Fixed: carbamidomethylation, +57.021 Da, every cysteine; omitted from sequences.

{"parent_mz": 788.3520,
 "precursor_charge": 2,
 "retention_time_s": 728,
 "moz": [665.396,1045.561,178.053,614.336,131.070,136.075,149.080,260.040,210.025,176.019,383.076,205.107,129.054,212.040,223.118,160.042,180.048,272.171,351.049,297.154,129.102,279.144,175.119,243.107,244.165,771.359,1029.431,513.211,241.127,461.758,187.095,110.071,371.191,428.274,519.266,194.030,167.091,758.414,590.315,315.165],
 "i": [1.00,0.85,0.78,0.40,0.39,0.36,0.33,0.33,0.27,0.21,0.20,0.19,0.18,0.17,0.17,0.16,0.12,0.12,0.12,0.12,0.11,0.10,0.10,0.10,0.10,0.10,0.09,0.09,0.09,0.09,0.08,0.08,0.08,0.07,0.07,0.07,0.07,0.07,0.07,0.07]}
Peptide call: AGNMGVGMEDGERPR
How sure: probable, 90%
Modifications: none
Chemical formula: C61H102N22O23S2
Theoretical neutral mass: 1574.6930 Da
Cleavages seen: 5 of 14
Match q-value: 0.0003
Protein match: Protein PRRC2A (Prrc2a, Q7TSC1)
Location: 1222-1236
Protein's organism: Mus musculus
Interpreted peaks: 175.12 [y1], 243.11 [b3], 272.17 [y2], 428.27 [y3], 513.21 [b6-NH3], 614.34 [y5], 1029.43 [y9-NH3]

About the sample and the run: Sampled organism(s): Mus musculus. Recorded for this sample: strain: C57BL/6; material: testis lysate; treatment: anti-TSSK2 immunoprecipitation; extract: co-immunoprecipitation on Protein G beads. For digestion, trypsin was used. The mass spectrometer used was Q Exactive HF, with HCD as the fragmentation method.